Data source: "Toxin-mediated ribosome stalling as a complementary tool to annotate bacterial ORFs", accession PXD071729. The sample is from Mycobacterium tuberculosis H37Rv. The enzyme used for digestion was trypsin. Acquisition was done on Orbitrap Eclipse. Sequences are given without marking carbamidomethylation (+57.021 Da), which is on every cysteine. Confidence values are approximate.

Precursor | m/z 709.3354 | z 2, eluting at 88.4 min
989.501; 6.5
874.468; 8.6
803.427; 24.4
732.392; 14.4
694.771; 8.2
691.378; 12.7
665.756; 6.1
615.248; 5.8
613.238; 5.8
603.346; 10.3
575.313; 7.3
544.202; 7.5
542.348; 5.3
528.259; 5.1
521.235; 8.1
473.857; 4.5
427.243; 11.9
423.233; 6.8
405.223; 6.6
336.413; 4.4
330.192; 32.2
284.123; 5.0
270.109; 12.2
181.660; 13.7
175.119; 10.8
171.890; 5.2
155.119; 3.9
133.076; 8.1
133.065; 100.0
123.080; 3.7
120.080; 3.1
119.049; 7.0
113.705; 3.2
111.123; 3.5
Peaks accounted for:
- 175.119: y1 +R
- 603.346: y5
- 732.392: y6 +E
- 803.427: y7 +A
- 874.468: y8 +A
- 989.501: y9 +D
- 544.202: b5
- 615.248: b6 +A
- 270.109: internal GPD
- 284.123: internal PDA
Potential peptides:
1) [-17.0265]-QYGPDAAELDVTR (0.99)
Formula: C61H92N16O23
Matched intensity: 28%
Bonds covered: 6 of 12
Protein: Cytochrome P450 130 (cyp130, P9WPN5)
Location: 327-339
Measured neutral mass: 1416.656 Da
Order not shown by the fragments: Q1-P4, L9-T12